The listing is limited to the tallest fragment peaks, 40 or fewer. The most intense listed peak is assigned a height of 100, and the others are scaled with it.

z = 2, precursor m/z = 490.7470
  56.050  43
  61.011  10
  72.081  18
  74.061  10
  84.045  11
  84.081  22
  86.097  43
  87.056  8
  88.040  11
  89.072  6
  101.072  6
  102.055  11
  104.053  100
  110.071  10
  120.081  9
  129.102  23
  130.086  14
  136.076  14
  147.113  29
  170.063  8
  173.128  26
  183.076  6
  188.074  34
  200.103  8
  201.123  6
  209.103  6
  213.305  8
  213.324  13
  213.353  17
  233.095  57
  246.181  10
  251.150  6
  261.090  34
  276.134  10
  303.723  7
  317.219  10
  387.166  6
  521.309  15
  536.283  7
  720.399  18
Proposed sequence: MEAQGFAVK
Chance of being right: 99%
Error: -0.3 ppm; Bond coverage: 5 of 8; From protein: DNA polymerase I (polA, A0ABM9MRW5); Location: 507-515; Species: Fructobacillus tropaeoli; Precursor neutral mass: 979.479 Da
What each peak is:
- 72.08: imm(V)
- 84.05: imm(E-H2O)
- 84.08: imm(K-NH3)
- 101.07: imm(Q)
- 102.06: imm(E)
- 104.05: imm(M)
- 120.08: imm(F)
- 129.10: y1-H2O
- 130.09: y1-NH3
- 147.11: y1
- 200.10: int. AQ
- 233.10: a2
- 246.18: y2
- 261.09: b2
- 276.13: int. GFA
- 317.22: y3
- 521.31: y5
- 720.40: y7

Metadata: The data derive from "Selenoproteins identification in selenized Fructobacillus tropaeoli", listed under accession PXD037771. In terms of species, the sample is from Fructobacillus tropaeoli. The sample: strain: CRL 2034; material: cell-free extract; medium: MRSf; time: 24 h growth; extract: size-exclusion chromatography selenium peak fraction, trypsin digest. Digestion of the proteins employed trypsin. The instrument in this experiment was Q Exactive HF; ions were fragmented by HCD.